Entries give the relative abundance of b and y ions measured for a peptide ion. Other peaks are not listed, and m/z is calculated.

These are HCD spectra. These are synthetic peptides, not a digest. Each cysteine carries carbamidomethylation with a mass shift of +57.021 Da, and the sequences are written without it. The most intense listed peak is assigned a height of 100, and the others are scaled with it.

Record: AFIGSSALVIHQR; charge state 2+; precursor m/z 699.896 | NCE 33
175.119 <19> = y1
219.113 <82> = b2
303.178 <18> = y2
332.197 <7> = b3
383.240 <2> = y6++
389.218 <7> = b4
418.759 <3> = y7++
440.236 <42> = y3
462.275 <4> = y8++
476.250 <2> = b5
505.791 <7> = y9++
534.301 <20> = y10++
553.320 <46> = y4
590.844 <29> = y11++
634.320 <5> = b7
652.389 <44> = y5
664.378 <5> = y12++
747.404 <4> = b8
765.473 <37> = y6
836.510 <29> = y7
846.472 <3> = b9
923.542 <34> = y8
1010.574 <26> = y9
1067.596 <100> = y10
1180.680 <23> = y11

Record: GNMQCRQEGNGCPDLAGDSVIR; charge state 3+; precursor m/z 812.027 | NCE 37
172.072 <30> = b2
175.119 <27> = y1
288.203 <5> = y2
303.112 <5> = b3
474.303 <61> = y4
521.780 <3> = y10++
589.330 <5> = y5
646.352 <44> = y6
717.389 <53> = y7
747.302 <5> = b6
830.473 <55> = y8
945.500 <26> = y9
1002.455 <4> = y18++
1004.404 <18> = b8
1042.553 <100> = y10
1061.425 <9> = b9
1175.468 <6> = b10
1232.490 <9> = b11
1259.605 <3> = y12
1392.520 <6> = b12
1430.669 <4> = y14

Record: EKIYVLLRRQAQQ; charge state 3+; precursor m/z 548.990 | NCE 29
147.076 <4> = y1
258.145 <2> = b2
371.229 <5> = b3
450.262 <2> = y7++
506.804 <9> = y8++
556.338 <19> = y9++
637.870 <79> = y10++
694.412 <100> = y11++
758.460 <2> = y12++

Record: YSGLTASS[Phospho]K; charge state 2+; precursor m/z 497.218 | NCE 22
147.113 <2> = y1
251.103 <74> = b2
308.124 <13> = b3
314.111 <2> = y2
401.143 <6> = y3
415.686 <2> = y8++
421.208 <17> = b4
472.180 <18> = y4
522.256 <5> = b5
573.228 <54> = y5
593.293 <4> = b6
686.312 <9> = y6
743.333 <100> = y7
830.366 <47> = y8

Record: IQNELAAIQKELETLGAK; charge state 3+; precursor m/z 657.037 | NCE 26
242.150 <28> = b2
275.171 <2> = y3
356.193 <2> = b3
485.235 <2> = b4
489.303 <1> = y5
558.817 <1> = y10++
615.359 <2> = y11++
618.346 <2> = y6
650.877 <4> = y12++
686.396 <9> = y13++
731.430 <2> = y7
740.394 <1> = b7
742.938 <13> = y14++
807.459 <11> = y15++
860.472 <3> = y8
864.481 <100> = y16++
928.510 <17> = y17++
988.567 <2> = y9
1116.626 <2> = y10